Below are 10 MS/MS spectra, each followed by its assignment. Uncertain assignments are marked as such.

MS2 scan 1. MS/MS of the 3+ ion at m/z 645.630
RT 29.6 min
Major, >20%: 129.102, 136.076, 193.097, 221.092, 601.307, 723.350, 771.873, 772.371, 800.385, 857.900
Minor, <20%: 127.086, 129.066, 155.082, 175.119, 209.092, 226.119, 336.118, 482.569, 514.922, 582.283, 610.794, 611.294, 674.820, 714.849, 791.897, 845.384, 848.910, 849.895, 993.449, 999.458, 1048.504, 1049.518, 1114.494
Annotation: 175.119 is y(1); 601.307 is y(6); 993.449 is y(10); 582.283 is y(11)(2+); 610.794 is y(12)(2+); 674.820 is y(13)(2+); 723.350 is y(14)(2+); 771.873 is y(15)(2+); 800.385 is y(16)(2+); 857.900 is y(17)(2+); 221.092 is b(2); 336.118 is b(3); 999.458 is b(10); 193.097 is a(2); 127.086 is internal GP-CO; 155.082 is internal GP; 226.119 is internal PQ; 136.076 is Imm-Y; 611.294 is y(12)(2+) M+1; 772.371 is y(15)(2+) M+1
Peptide: GYDGPPQGR[Methyl]GGYDGPSQGR - 80% or GYDGPPQGRGGYD[Methyl]GPSQGR - 5% or anything else - 15%
Same sequence; the site is what is uncertain.

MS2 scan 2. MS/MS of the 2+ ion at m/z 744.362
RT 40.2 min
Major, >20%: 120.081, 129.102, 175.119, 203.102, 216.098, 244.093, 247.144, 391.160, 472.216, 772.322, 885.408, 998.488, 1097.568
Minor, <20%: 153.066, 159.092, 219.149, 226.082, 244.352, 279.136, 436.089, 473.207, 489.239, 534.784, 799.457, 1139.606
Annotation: 175.119 is y(1); 472.216 is y(4); 772.322 is y(7); 885.408 is y(8); 998.488 is y(9); 1097.568 is y(10); 244.093 is b(2); 391.160 is b(3); 226.082 is b(2)-H2O; 473.207 is b(4)-NH3; 216.098 is a(2); 219.149 is internal FV-CO; 247.144 is internal FV; 120.081 is Imm-F
Peptide: NEFVLINADEN[Ammonia-loss]AR - 50% or NEFVLIN[Ammonia-loss]ADENAR - 20% or anything else - 30%
Same sequence; the site is what is uncertain.

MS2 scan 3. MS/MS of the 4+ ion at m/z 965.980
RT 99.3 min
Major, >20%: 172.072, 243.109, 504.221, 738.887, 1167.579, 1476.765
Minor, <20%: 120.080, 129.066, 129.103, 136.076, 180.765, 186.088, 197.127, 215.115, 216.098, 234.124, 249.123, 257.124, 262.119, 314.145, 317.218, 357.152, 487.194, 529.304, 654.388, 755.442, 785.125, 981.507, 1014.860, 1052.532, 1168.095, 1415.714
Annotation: 317.218 is y(3); 654.388 is y(6); 755.442 is y(7); 1052.532 is y(9); 1476.765 is y(13); 738.887 is y(13)(2+); 981.507 is y(27)(3+); 172.072 is b(2); 243.109 is b(3); 357.152 is b(4); 504.221 is b(5); 129.103 is y(1)-H2O; 487.194 is b(5)-NH3; 215.115 is a(3); 186.088 is internal AN; 197.127 is internal PV; 216.098 is internal SQ; 234.124 is internal NF-CO; 249.123 is internal FT; 257.124 is internal AAN; 262.119 is internal NF; 120.080 is Imm-F; 136.076 is Imm-Y
Peptide: [Carbamyl]-GAANFTSQVIIMNHPGQIGNGYAPVLDC[Carbamidomethyl]HTSHIAVK - 40% or anything else - 60%

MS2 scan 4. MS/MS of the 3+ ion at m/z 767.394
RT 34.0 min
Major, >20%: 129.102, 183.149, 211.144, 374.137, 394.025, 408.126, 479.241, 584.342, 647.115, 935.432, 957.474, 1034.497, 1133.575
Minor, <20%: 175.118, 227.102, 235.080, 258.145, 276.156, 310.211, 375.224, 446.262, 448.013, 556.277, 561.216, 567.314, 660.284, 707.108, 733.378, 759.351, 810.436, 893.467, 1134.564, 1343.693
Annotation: 276.156 is y(2); 375.224 is y(3); 446.262 is y(4); 733.378 is y(7); 935.432 is y(9); 1034.497 is y(10); 1133.575 is y(11); 1343.693 is y(13); 584.342 is b(5); 810.436 is b(7); 957.474 is b(8); 479.241 is b(8)(2+); 129.102 is y(1)-H2O; 258.145 is y(2)-H2O; 567.314 is b(5)-NH3; 183.149 is internal PL-CO; 211.144 is internal PL; 227.102 is internal PE; 310.211 is internal PLV; 374.137 is internal PEM[Oxidation]
Peptide: KIENVPEM[Oxidation]PLVVSDSAEAVEK - 99%
Peptide ends: one end was not made by the enzyme

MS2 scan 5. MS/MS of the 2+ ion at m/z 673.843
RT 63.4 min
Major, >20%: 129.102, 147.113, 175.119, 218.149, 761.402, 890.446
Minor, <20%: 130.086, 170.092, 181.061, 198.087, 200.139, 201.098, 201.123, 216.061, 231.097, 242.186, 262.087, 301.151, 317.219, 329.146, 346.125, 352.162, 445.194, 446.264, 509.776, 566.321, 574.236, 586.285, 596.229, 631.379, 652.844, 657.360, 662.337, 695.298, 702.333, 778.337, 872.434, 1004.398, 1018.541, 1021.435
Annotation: 147.113 is y(1); 218.149 is y(2); 317.219 is y(3); 446.264 is y(4); 662.337 is y(6); 761.402 is y(7); 890.446 is y(8); 1018.541 is y(9); 509.776 is y(9)(2+); 566.321 is y(10)(2+); 216.061 is b(2); 329.146 is b(3); 586.285 is b(5); 129.102 is y(1)-H2O; 130.086 is y(1)-NH3; 200.139 is y(2)-H2O; 201.123 is y(2)-NH3; 872.434 is y(8)-H2O; 301.151 is a(3); 242.186 is internal LK; 346.125 is internal SEE; 445.194 is internal EVSE
Peptide: [Carbamyl]-GDLKEVSEEVAK - 90%

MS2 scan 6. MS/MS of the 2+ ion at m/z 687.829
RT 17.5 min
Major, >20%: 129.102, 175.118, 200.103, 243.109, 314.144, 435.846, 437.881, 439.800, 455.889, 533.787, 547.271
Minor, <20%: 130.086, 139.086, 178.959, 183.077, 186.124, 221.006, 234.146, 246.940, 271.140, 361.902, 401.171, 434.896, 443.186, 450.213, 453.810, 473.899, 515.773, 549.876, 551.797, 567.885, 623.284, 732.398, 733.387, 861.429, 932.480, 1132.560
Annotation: 234.146 is y(2); 450.213 is y(4); 547.271 is y(5); 732.398 is y(7); 861.429 is y(8); 932.480 is y(9); 1132.560 is y(11); 243.109 is b(2); 314.144 is b(3); 443.186 is b(4); 129.102 is y(1)-H2O; 130.086 is y(1)-NH3
Peptide: [Carbamyl]-AQAEAEGKPSESK - 85% or anything else - 15%

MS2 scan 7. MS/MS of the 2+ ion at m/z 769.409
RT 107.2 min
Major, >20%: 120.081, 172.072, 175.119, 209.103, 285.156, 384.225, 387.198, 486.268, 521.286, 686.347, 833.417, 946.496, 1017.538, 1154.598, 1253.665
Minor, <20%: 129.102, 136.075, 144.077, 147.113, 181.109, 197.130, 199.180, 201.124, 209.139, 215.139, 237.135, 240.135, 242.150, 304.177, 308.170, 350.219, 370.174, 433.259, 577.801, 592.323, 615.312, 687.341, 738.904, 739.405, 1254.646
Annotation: 175.119 is y(1); 387.198 is y(3); 486.268 is y(4); 615.312 is y(5); 686.347 is y(6); 833.417 is y(7); 946.496 is y(8); 1017.538 is y(9); 1154.598 is y(10); 577.801 is y(10)(2+); 1253.665 is y(11); 172.072 is b(1); 285.156 is b(2); 384.225 is b(3); 521.286 is b(4); 592.323 is b(5); 370.174 is y(3)-NH3; 144.077 is a(1); 181.109 is internal HA-CO; 197.130 is internal VP; 209.103 is internal HA; 209.139 is internal VH-CO; 237.135 is internal VH; 308.170 is internal VHA; 350.219 is internal IVH; 120.081 is Imm-F
Peptide: [Carbamyl]-QIVHALFAEVPDR - 90%

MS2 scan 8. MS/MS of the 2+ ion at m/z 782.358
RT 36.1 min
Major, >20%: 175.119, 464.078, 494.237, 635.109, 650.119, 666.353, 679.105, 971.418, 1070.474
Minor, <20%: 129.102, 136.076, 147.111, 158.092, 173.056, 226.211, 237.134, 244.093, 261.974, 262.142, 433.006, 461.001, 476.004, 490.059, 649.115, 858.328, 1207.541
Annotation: 147.111 is y(1); 262.142 is y(2); 858.328 is y(7); 971.418 is y(8); 1070.474 is y(9); 1207.541 is y(10); 173.056 is b(1); 244.093 is b(2); 494.237 is b(4); 129.102 is y(1)-H2O; 136.076 is Imm-Y
Peptide: [Carbamyl]-EAIHVISC[Carbamidomethyl]GYEDK - 85% or anything else - 15%

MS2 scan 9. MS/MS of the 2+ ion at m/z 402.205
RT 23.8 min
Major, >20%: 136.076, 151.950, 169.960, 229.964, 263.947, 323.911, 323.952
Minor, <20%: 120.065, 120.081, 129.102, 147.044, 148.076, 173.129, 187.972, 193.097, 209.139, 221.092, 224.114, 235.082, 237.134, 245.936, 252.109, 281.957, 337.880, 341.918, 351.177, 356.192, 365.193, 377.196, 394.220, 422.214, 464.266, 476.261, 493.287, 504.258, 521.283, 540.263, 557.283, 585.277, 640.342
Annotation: 120.065 is y(1); 356.192 is y(3); 640.342 is y(6); 221.092 is b(2); 585.277 is b(5); 193.097 is a(2); 557.283 is a(5); 351.177 is internal NHV; 365.193 is internal LNH; 422.214 is internal GLNH; 136.076 is Imm-Y
Peptide: YGLNHVT - 75% or anything else - 25%

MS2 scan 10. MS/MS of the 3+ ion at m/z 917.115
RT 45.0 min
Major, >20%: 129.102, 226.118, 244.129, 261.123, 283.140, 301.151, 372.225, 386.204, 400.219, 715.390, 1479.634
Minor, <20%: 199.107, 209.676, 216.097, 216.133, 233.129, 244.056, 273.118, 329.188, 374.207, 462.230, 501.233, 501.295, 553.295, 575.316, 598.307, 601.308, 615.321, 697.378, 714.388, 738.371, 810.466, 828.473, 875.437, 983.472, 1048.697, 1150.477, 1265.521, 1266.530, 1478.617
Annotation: 462.230 is y(4); 575.316 is y(5); 738.371 is y(6); 875.437 is y(7); 1265.521 is y(10); 1478.617 is y(12); 244.129 is b(2); 301.151 is b(3); 400.219 is b(4); 226.118 is b(2)-H2O; 283.140 is b(3)-H2O; 129.102 is a(1); 216.133 is a(2); 372.225 is a(4); 233.129 is internal PY-CO; 261.123 is internal PY; 273.118 is internal SNA; 374.207 is internal PYL; 386.204 is internal LSNA
Peptide: [Carbamidomethyl]-VSGVLSNAPYLLNVDC[Carbamidomethyl]DHYINNSK - 40% or anything else - 60%

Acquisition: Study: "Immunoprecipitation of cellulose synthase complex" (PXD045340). Sample species: Arabidopsis thaliana. 10-day-old seedlings homogenised in Co-IP buffer; 5 mg protein incubated with GFP-Trap A beads, washed, on-bead trypsin digestion with DTT reduction and iodoacetamide alkylation; LC-MS/MS on Q Exactive; Proteome Discoverer 2.4 search. Sample conditions: material: seedlings; genotype: expressing LTi6b-GFP; treatment: control bait LTi6b-GFP; time: 10 days old; extract: GFP-Trap immunoprecipitation, on-bead trypsin digest. Protease for the digest: trypsin. The instrument was Q Exactive, and the fragmentation method was HCD.